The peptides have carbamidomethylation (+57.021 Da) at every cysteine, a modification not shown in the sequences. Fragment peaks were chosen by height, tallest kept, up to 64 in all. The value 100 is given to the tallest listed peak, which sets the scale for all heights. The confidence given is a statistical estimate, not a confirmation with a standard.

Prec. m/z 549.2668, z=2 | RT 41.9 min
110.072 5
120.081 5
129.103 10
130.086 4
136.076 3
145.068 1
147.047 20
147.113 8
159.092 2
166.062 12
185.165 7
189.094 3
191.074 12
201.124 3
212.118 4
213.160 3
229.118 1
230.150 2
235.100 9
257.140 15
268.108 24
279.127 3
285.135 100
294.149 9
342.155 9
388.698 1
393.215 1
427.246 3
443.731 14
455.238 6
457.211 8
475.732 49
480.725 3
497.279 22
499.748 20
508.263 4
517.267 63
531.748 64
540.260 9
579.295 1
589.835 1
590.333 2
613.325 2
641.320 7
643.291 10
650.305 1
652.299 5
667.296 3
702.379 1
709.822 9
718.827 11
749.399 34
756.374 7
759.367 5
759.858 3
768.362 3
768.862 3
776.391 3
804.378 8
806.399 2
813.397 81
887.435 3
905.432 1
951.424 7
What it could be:
1) FHGLWYM[Oxidation]K, very high
Modified residues: oxidation on M7
Monoisotopic mass: 1096.5164 Da
Error: +2.4 ppm
Share of listed intensity explained: 64%
Cleavages seen: 7 of 7
Organism: Homo sapiens
Neutral mass: 1096.519 Da
Peak labels:
110.07 → H immonium
120.08 → F immonium
129.10 → y1-H2O
130.09 → y1-NH3
136.08 → Y immonium
147.11 → y1
159.09 → W immonium
230.15 → y2-CH4SO
257.14 → a2
285.14 → b2
294.15 → y2
342.16 → b3
393.22 → y3-CH4SO
427.25 → a4
443.73 → y7-CH4SO²⁺
455.24 → b4
457.21 → y3
475.73 → y7²⁺
517.27 → parent-CH4SO²⁺
540.26 → parent-H2O²⁺
579.30 → y4-CH4SO
613.33 → a5
641.32 → b5
643.29 → y4
749.40 → y6-CH4SO
756.37 → y5
776.39 → a6
804.38 → b6
813.40 → y6
951.42 → b7

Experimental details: Species: Homo sapiens. Enzyme: trypsin. Frag. method: HCD.